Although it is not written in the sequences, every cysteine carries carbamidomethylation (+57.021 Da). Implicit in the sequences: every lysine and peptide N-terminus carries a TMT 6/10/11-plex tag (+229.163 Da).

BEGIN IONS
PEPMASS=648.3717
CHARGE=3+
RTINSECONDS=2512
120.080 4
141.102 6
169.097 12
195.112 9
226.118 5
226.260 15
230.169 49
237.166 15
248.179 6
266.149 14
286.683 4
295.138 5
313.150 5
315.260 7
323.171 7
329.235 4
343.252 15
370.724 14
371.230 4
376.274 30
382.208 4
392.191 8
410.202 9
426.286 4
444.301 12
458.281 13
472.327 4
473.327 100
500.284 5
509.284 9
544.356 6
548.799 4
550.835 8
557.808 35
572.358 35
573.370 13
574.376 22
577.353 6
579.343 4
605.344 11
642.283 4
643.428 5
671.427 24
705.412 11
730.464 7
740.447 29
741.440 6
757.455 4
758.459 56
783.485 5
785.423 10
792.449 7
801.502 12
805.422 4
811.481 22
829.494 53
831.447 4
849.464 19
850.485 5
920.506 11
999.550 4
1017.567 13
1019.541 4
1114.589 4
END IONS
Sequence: ITQVSAPPAGSMTPK
Match confidence: 0.99
Could also be: none in contention
Molecular formula: C80[13C]8H149N19[15N]2O25S; Error: -1.6 ppm; Intensity explained: 81%; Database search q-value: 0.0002; Protein match: PTB domain-containing engulfment adapter protein 1 (GULP1, Q9UBP9); Measured neutral mass: 1942.093 Da; Order taken from the database: none
Labelled peaks:
141.102	internal-AP-CO
169.097	internal-AP
195.112	internal-PP
226.118	internal-PAG
230.169	cleaved tag
237.166	y(2)(2+)
266.149	internal-APP
313.150	internal-PAGS
315.260	a(1)
323.171	internal-PPAG
343.252	b(1)
376.274	y(1)
410.202	internal-PPAGS
426.286	b(2)-H2O
444.301	b(2)
473.327	y(2)
500.284	y(8)-H2O(2+)
509.284	y(8)(2+)
544.356	a(3)
548.799	y(9)-H2O(2+)
557.808	y(9)(2+)
572.358	b(3)
574.376	y(3)
643.428	a(4)
671.427	b(4)
705.412	y(4)
730.464	a(5)
740.447	b(5)-H2O
741.440	b(5)-NH3
758.459	b(5)
792.449	y(5)
801.502	a(6)
811.481	b(6)-H2O
829.494	b(6)
831.447	y(6)-H2O
849.464	y(6)
920.506	y(7)
999.550	y(8)-H2O
1017.567	y(8)

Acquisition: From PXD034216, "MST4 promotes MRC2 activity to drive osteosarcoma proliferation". The sample analysed here came from Homo sapiens. The sample: strain: SaOS-2; material: osteosarcoma cells; tmt mix: MST4 overexpression and empty vector control, three replicates each. Proteolysis was carried out with trypsin. Data were collected with HCD fragmentation on Orbitrap Fusion.